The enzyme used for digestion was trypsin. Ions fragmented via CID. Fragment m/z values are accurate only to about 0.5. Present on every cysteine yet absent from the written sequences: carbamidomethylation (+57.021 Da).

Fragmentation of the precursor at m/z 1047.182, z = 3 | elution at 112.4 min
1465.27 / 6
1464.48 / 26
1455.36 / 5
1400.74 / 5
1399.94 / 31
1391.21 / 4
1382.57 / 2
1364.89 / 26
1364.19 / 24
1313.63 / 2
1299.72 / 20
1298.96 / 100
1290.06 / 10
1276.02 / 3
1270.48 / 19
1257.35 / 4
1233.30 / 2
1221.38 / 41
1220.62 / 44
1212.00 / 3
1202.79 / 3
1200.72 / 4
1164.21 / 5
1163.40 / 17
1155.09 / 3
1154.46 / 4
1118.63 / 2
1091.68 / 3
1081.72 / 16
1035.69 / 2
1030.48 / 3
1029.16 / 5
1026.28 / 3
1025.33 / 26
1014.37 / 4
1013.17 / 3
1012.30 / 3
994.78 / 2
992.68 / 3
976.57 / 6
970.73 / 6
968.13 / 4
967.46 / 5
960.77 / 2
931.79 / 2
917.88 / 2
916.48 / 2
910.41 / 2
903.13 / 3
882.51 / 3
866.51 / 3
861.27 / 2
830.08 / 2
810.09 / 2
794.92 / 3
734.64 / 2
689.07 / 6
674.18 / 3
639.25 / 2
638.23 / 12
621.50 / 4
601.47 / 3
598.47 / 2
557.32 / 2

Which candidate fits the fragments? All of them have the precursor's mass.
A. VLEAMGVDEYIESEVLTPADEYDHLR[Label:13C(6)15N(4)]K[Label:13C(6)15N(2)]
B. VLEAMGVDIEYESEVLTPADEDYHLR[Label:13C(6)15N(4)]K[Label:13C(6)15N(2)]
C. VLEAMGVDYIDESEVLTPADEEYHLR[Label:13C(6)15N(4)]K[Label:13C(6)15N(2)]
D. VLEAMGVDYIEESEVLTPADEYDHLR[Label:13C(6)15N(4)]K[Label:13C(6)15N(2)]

(C)
Matches among the b and y ions: 10 for A, 11 for B, 19 for C and 13 for D.

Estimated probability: 0.99
Marked peaks:
b6 601.47
y10²⁺ 638.23
y5 734.64
y13²⁺ 794.92
b16²⁺ 882.51
y15²⁺ 903.13
y16²⁺ 967.46
y7 992.68
y17²⁺ 1025.33
y18²⁺ 1081.72
b10 1091.68
y19²⁺ 1163.40
y20²⁺ 1220.62
y21²⁺ 1270.48
y22-H2O²⁺ or y22-NH3²⁺ 1290.06
y22²⁺ 1298.96
y23²⁺ 1364.19
y24²⁺ 1399.94
y25²⁺ 1464.48